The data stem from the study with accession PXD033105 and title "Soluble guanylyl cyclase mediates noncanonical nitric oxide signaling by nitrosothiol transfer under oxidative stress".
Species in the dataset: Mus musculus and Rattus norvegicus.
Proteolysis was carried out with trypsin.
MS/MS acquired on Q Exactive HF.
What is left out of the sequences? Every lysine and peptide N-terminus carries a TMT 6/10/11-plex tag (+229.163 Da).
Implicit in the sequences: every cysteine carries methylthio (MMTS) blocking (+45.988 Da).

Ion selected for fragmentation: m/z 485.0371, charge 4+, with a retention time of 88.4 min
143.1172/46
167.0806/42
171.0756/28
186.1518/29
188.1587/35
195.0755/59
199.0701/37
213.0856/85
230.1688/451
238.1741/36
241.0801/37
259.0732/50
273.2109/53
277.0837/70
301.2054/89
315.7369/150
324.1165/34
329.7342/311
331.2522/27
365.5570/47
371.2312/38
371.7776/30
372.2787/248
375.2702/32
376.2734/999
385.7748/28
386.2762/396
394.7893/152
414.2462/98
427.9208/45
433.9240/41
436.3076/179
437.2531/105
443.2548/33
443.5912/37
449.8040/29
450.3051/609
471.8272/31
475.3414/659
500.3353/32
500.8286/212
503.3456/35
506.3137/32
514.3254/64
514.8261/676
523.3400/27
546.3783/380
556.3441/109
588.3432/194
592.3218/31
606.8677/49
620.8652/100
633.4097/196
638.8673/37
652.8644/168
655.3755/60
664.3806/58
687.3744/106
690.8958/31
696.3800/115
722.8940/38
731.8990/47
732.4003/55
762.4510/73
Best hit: AKLQEM(+15.99)ESAVK - high
Explained intensity: 69%
Bonds covered: 10 of 10
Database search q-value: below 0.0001
Explained peaks:
cleaved tag	230.17
y2++	238.17
internal EM(+15.99)-H2O	259.07
a1	273.21
internal EM(+15.99)	277.08
b1	301.21
b2++	329.73
y1	376.27
b3++	386.28
b4++	450.31
y2	475.34
b5-NH3++	506.31
b5++	514.83
y3	546.38
b6++	588.34
y4	633.41
b7++	652.86
b8-H2O++	687.37
b8++	696.38
b9-H2O++	722.89
b9++	731.90
b9++ iso1	732.40
y5	762.45